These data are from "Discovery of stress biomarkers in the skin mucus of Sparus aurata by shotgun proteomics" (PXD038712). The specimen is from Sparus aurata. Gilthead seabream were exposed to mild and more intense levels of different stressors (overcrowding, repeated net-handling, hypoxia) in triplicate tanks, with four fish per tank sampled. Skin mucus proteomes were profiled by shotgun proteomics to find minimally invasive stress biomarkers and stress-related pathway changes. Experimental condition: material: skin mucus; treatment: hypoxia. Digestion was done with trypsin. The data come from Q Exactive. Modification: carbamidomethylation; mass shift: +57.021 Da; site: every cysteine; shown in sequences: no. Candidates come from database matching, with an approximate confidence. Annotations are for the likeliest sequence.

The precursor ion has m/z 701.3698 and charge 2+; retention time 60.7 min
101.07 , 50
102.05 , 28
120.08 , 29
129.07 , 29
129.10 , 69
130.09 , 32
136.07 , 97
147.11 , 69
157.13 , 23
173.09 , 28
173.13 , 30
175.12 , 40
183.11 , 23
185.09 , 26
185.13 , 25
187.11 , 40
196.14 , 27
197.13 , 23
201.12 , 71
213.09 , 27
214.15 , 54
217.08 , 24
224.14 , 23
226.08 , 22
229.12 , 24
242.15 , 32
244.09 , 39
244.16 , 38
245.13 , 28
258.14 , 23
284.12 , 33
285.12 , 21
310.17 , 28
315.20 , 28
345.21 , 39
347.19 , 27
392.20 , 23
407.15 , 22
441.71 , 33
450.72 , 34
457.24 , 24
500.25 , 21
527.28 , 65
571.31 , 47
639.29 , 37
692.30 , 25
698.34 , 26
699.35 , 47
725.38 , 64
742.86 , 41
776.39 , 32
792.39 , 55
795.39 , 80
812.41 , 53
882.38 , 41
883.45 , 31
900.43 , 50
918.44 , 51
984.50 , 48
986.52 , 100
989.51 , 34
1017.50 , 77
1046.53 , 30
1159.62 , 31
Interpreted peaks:
m/z 175.12: y1 +R
m/z 776.39: y7
m/z 986.52: y9 +PL
m/z 201.12: b2 +LS
m/z 258.14: b3 +G
m/z 183.11: b2-H2O
m/z 173.13: a2
m/z 101.07: imm. Q
Suggested sequence: LSGSAPLSLDSAQR
Confidence in the match: 90%
Modified residues: none
Molecular formula: C58H100N18O22
Matched intensity: 15%
Bond coverage: 5 of 13
Likely co-fragmented peptide: TARPFGGGSSVVTASPTPDAPK/3 at m/z 700.70, with y1 147.11, b2 173.09, y2 244.16, y3 315.20, y5 527.28, y7 725.38, y8 812.41, y9 883.45, b10 918.44, y10 984.50, b11 1017.50